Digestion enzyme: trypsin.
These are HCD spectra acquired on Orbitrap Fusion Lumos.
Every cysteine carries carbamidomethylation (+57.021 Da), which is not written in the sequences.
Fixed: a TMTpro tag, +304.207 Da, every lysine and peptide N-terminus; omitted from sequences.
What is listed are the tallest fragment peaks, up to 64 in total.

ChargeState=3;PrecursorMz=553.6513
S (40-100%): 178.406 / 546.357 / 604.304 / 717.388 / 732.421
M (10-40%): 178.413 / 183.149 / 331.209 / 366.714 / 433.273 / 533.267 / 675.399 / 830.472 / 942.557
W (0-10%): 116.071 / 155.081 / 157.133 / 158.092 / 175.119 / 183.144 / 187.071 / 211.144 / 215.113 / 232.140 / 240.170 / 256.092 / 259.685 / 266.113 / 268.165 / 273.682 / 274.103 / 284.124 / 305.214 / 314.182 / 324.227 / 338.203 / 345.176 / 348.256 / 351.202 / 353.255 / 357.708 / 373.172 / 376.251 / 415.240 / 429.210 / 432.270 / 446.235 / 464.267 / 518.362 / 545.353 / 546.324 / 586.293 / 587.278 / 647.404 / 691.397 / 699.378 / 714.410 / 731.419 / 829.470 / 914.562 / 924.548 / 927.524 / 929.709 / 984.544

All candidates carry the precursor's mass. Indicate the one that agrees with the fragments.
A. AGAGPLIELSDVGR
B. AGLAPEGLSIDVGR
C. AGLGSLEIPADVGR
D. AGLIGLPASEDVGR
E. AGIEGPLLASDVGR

E, sequence AGIEGPLLASDVGR.

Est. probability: 99%
Marked peaks:
- 155.081: internal GP
- 158.092: y1-NH3
- 175.119: y1
- 183.149: internal PL-CO
- 187.071: internal EG
- 211.144: internal PL
- 215.113: y2-NH3
- 232.140: y2
- 256.092: internal ASD-H2O
- 266.113: internal EGP-H2O
- 268.165: internal GPL
- 274.103: internal ASD
- 284.124: internal EGP
- 305.214: cleaved tag
- 314.182: y3-NH3
- 324.227: internal PLL
- 331.209: y3
- 348.256: a1
- 373.172: internal ASDV
- 376.251: b1
- 429.210: y4-NH3
- 433.273: b2
- 446.235: y4
- 464.267: y9(2+)
- 518.362: a3
- 533.267: y5
- 546.357: b3
- 586.293: y6-H2O
- 587.278: y6-NH3
- 604.304: y6
- 647.404: a4
- 675.399: b4
- 699.378: y7-H2O
- 714.410: b5-H2O
- 717.388: y7
- 732.421: b5
- 829.470: b6
- 830.472: y8
- 914.562: a7
- 924.548: b7-H2O
- 927.524: y9
- 942.557: b7
- 984.544: y10